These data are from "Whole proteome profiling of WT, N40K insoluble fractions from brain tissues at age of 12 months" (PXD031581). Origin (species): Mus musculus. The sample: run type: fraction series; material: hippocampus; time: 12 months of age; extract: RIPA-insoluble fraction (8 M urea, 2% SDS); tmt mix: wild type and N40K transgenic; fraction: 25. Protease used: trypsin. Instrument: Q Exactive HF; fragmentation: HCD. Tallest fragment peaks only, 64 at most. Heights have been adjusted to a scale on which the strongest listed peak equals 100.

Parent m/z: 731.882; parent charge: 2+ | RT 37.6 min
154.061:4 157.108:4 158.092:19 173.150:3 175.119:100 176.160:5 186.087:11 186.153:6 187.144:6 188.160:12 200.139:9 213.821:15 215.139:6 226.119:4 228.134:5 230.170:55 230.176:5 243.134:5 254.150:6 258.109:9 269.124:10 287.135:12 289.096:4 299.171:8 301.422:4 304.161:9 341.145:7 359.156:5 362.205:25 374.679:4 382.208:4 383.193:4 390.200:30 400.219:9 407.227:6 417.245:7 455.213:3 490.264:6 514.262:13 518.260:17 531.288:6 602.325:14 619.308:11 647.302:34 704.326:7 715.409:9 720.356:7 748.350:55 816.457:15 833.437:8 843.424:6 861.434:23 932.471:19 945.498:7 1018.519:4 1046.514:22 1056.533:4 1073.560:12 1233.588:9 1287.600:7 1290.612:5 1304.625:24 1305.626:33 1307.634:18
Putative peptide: [TMT6plex]-C[Carbamidomethyl]QETIANLER [99%]
Formula: C57[13C]4H104N17[15N]O21S; Calculated mass: 1461.7449 Da; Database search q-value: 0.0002; Protein match: Activity-regulated cytoskeleton-associated protein (Arc, Q9WV31); Taxon: Mus musculus; Measured neutral mass: 1461.749 Da
Assignments:
175.12 → y1
304.16 → y2
417.25 → y3
531.29 → y4
602.33 → y5
715.41 → y6
816.46 → y7
945.50 → y8
1073.56 → y9
390.20 → b1
518.26 → b2
647.30 → b3
748.35 → b4
861.43 → b5
932.47 → b6
1046.51 → b7
157.11 → y1-18
158.09 → y1-17
287.14 → y2-17
400.22 → y3-17
514.26 → y4-17
1056.53 → y9-17
843.42 → b5-18
362.21 → a1
490.26 → a2
619.31 → a3
720.36 → a4
833.44 → a5
1018.52 → a7
186.09 → int(AN)
187.14 → int(TI-28)
200.14 → int(NL-28)
215.14 → int(TI)
228.13 → int(NL)
243.13 → int(LE)
258.11 → int(QE)
299.17 → int(IAN)
341.15 → int(QET-18)
359.16 → int(QET)
230.17 → cleaved tag